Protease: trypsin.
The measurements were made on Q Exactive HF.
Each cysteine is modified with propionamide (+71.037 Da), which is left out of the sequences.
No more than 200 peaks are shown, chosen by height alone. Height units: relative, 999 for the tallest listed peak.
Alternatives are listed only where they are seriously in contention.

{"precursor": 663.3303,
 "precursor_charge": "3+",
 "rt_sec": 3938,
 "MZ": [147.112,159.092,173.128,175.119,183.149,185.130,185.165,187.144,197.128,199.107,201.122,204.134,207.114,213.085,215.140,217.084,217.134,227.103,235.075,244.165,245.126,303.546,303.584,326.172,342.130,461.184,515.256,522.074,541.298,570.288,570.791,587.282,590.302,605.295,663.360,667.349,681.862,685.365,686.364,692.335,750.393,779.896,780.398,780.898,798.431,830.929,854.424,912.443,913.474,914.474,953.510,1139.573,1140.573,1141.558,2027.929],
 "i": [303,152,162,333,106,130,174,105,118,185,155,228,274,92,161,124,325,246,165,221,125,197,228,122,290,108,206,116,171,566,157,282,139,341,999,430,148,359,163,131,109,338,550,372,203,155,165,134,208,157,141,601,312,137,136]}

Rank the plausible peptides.
M[Oxidation]SGSLLPFPEDLGISSHGK
Posterior probability: 0.99

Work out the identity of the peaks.
1139.57 y11 | 570.29 y11++ | 667.35 y7-H2O | 685.37 y7 | 605.30 b6 | 1140.57 y11 M+1 | 147.11 y1 | 342.13 internal-PED | 587.28 b6-H2O | 204.13 y2 | 913.47 y9 | 515.26 y5 | 541.30 b6-CH4SO | 235.08 b2 | 686.36 y7 M+1 | 570.79 y11++ M+1 | 914.47 y9 M+1 | 912.44 b18-H2O++

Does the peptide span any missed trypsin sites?
Missed sites: 0.

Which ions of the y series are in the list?
y1, y2, y5, y7, y9 and y11.

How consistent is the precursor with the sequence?
The computed m/z is 663.3313; the error is therefore -1.5 ppm.

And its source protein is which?
Deoxynucleoside triphosphate triphosphohydrolase SAMHD1 (SAMHD1, Q0VCA5), residues 73 to 91.